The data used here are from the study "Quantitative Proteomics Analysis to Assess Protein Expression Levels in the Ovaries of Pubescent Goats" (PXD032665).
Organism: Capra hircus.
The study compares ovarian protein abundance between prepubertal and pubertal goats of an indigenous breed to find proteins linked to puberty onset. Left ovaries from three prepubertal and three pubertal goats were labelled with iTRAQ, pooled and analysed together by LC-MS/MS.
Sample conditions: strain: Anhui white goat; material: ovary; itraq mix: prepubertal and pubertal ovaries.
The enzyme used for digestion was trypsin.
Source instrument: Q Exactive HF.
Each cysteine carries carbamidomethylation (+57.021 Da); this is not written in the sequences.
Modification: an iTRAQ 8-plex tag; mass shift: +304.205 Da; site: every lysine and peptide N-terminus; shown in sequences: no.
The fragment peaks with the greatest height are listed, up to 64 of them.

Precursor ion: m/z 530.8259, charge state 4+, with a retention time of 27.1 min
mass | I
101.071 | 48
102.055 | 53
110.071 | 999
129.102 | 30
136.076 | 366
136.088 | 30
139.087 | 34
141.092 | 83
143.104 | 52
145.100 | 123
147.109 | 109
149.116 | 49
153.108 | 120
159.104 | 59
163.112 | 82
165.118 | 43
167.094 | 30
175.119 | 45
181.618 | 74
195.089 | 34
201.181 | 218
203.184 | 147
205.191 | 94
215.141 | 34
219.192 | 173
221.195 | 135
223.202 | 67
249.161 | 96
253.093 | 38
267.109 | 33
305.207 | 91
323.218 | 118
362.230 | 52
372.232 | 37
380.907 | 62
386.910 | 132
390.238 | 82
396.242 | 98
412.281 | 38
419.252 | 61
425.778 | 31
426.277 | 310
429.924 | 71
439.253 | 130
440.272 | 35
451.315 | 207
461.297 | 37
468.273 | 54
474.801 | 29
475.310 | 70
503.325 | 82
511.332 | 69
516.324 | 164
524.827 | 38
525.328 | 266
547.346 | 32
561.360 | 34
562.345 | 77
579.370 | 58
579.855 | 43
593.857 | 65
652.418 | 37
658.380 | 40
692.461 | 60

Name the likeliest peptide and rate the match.
NKPTHEILQK
Confidence: 99%

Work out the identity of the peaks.
m/z 101.071: imm(Q)
m/z 102.055: imm(E)
m/z 110.071: imm(H)
m/z 267.109: internal HE
m/z 396.242: b5 3+
m/z 419.252: b1
m/z 426.277: b2 2+
m/z 439.253: b6 3+
m/z 451.315: y1
m/z 474.801: b3 2+
m/z 516.324: b4-H2O 2+
m/z 525.328: b4 2+
m/z 561.360: y2-H2O
m/z 562.345: y2-NH3
m/z 579.370: y2
m/z 593.857: b5 2+
m/z 658.380: b6 2+
m/z 692.461: y3

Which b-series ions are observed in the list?
b1, b2, b3, b4, b5 and b6.

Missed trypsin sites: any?
No.